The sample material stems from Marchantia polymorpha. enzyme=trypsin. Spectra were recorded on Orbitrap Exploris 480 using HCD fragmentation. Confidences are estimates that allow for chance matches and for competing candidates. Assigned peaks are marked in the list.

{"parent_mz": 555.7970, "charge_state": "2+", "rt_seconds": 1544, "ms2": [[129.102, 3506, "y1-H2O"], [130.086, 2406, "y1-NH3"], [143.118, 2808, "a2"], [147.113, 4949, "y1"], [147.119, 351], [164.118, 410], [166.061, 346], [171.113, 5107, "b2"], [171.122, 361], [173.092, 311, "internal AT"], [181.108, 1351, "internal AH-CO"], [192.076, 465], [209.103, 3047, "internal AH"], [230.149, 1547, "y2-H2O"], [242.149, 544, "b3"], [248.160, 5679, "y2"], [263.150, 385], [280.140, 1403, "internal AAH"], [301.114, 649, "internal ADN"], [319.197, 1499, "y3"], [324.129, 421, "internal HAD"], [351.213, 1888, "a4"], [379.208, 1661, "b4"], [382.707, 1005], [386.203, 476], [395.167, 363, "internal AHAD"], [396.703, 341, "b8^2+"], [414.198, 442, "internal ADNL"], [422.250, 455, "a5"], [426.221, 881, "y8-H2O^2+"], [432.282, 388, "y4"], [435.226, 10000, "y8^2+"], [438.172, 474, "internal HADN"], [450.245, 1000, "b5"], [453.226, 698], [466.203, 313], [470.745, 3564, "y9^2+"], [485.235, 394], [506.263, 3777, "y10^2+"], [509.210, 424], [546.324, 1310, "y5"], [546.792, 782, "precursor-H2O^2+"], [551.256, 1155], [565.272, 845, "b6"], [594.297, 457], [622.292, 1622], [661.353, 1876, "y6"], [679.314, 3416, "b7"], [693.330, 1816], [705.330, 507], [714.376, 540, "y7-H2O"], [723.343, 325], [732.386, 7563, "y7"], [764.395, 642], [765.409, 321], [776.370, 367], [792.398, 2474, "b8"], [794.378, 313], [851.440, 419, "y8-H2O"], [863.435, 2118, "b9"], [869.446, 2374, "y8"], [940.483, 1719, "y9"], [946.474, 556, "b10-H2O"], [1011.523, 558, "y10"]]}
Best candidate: VAAHADNLATK
Confidence in the match: 99%
PTMs: none
Monoisotopic mass: 1109.5829 Da
Precursor error: -3.1 ppm
Intensity explained: 87%
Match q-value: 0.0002
Protein match: Dihydrolipoyl dehydrogenase (AXG93_369s1030, A0A176VSI1)
Location: 174-184
Termini: one end was not made by the enzyme
Stretches of unproven order: none